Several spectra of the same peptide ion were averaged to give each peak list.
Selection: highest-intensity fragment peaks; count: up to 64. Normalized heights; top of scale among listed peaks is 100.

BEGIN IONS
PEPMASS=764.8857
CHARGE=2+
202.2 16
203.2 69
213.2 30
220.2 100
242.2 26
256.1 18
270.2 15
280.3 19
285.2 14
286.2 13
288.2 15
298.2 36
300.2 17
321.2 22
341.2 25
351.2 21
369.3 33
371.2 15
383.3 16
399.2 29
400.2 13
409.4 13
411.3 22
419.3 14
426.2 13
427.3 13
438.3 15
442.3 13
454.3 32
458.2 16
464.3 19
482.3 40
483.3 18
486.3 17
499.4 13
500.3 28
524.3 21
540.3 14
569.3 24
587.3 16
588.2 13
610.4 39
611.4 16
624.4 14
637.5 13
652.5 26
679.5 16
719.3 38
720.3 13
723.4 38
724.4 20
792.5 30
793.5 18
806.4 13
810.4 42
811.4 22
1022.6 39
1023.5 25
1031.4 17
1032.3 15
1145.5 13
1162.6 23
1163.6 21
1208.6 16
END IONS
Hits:
#1 APSLLQLSPDWTSN [99%]
Formula: C68H105N17O23
Intensity explained: 47%
Taxon: Escherichia coli
Order taken from the database: A1-S3, P9-D10, S13-N14
Ion assignments:
- y(2), 220.2
- y(3), 321.2
- y(6), 719.3
- y(7), 806.4
- b(3), 256.1
- b(4), 369.3
- b(5), 482.3
- b(6), 610.4
- b(7), 723.4
- b(8), 810.4
- b(10), 1022.6
- b(11), 1208.6
- b(4)-H2O, 351.2
- b(5)-H2O, 464.3
- b(8)-H2O, 792.5
- a(4), 341.2
- a(5), 454.3
- b(5) iso1, 483.3
- b(6) iso1, 611.4
- y(6) iso1, 720.3
- b(7) iso1, 724.4
- b(8) iso1, 811.4
- b(10) iso1, 1023.5

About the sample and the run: The sample was obtained from Escherichia coli. For these spectra the fragmentation method was HCD. Fragment m/z values are accurate only to about 0.5.